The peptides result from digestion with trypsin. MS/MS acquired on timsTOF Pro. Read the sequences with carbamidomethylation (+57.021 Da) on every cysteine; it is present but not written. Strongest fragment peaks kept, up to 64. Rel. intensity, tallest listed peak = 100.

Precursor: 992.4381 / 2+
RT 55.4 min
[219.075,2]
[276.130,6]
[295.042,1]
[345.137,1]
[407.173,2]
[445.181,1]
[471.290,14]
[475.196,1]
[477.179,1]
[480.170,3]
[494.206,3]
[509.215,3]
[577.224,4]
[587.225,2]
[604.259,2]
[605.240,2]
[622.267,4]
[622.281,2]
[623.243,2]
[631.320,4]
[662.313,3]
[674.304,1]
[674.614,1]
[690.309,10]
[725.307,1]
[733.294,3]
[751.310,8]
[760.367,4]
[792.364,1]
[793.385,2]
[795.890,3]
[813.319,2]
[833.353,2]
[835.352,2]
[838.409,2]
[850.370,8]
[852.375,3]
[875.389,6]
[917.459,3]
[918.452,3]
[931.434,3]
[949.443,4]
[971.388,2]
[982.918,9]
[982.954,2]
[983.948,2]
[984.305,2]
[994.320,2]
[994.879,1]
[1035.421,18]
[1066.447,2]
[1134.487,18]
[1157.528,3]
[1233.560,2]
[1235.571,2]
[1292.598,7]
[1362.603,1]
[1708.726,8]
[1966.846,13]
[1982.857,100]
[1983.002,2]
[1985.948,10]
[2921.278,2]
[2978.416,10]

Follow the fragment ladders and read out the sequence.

The precursor's neutral mass is 1982.862 Da, given m/z 992.4381 and charge 2+.

From the C-terminus, the y series, with water plus one proton (19.018) as its origin:
y ion 471.290: +452.272 = an open gap
y ion 631.320: +160.030 = C(+57.02)
y ion 760.367: +129.047 = E
y ion 875.389: +115.022 = D
y ion 1035.421: +160.032 = C(+57.02)
y ion 1134.487: +99.066 = V
y ion 1233.560: +99.073 = V
y ion 1362.603: +129.043 = E
y ion 1708.726: +346.123 = a mass that would fit C(+57.02) + W
Mass difference, last y ion to MH+: 275.14 = a mass that would fit F + Q, or K + M(+15.99)

b-ion ladder, read starting at the N-terminus, from a single proton (1.007):
b2 276.130: +275.123 = a mass that would fit F + Q, or K + M(+15.99)
b3 407.173: +131.043 = M
b4 494.206: +87.033 = S
b5 622.267: +128.061 = Q
b6 751.310: +129.043 = E
b7 850.370: +99.060 = V
b8 949.443: +99.073 = V

From these steps alone: [gap 275.123]MSQEVVCDEC[gap 452.272].

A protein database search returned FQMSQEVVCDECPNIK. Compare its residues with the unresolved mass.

FQ weighs 275.127, for the gap of 275.123.
PNIK weighs 452.275, for the gap of 452.272.
Its calculated mass is 1982.854 Da, and the precursor gives 1982.862.

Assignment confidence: 0.99
Annotated peaks: 276.13: b2; 345.14: int. SQE; 407.17: b3; 471.29: y4; 475.20: int. QMSQ; 477.18: b4-NH3; 494.21: b4; 509.22: y8-H2O++; 604.26: b5-H2O; 605.24: b5-NH3; 622.27: b5; 631.32: y5; 733.29: b6-H2O; 751.31: b6; 760.37: y6; 833.35: b7-NH3; 850.37: b7; 875.39: y7; 931.43: b8-H2O; 949.44: b8; 1035.42: y8; 1134.49: y9; 1233.56: y10; 1362.60: y11; 1708.73: y14
Looks chimeric with: YNDSPIPDYPESSEQLK, 2+, precursor 991.46. Ions: 480.17: b4; 577.22: b5; 690.31: b6; 917.46: y8; 1292.60: y11